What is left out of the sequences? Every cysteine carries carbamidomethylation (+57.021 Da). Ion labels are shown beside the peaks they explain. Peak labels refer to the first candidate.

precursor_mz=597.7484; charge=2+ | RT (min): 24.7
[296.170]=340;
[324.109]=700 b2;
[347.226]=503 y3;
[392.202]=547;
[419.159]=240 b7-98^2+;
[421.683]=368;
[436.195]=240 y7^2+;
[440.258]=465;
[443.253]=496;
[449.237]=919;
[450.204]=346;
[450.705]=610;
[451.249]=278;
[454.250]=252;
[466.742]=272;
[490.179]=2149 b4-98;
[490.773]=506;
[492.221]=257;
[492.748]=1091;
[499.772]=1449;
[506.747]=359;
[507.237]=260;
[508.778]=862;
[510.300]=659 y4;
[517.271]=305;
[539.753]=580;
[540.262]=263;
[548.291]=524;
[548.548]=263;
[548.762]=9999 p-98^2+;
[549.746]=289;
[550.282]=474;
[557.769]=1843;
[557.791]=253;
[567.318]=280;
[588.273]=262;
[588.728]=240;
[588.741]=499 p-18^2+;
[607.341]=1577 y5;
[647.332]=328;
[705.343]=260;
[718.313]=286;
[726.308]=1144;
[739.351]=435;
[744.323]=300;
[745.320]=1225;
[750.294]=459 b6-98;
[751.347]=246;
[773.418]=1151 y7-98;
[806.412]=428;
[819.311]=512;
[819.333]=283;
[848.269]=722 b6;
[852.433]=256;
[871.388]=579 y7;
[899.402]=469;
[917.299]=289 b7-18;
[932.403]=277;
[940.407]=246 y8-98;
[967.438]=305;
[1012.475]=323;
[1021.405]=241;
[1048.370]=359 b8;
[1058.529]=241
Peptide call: RS[Phospho]PS[Phospho]PYSLK, confident
Mods: phosphorylation on S2 and phosphorylation on S4; Elemental formula: C46H77N13O20P2; Theoretical neutral mass: 1193.4883 Da; Precursor mass error: -5.1 ppm; Explained intensity: 47%; From protein: Bromodomain and PHD finger-containing protein 3 (BRPF3, Q9ULD4); Location: 16-24; Neutral mass: 1193.482 Da; Order taken from the database: R1-S2, P3-S4, S7-L8

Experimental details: Organism of origin: Homo sapiens. Digestion protease: trypsin. The mass spectrometer used for acquisition was autoflex.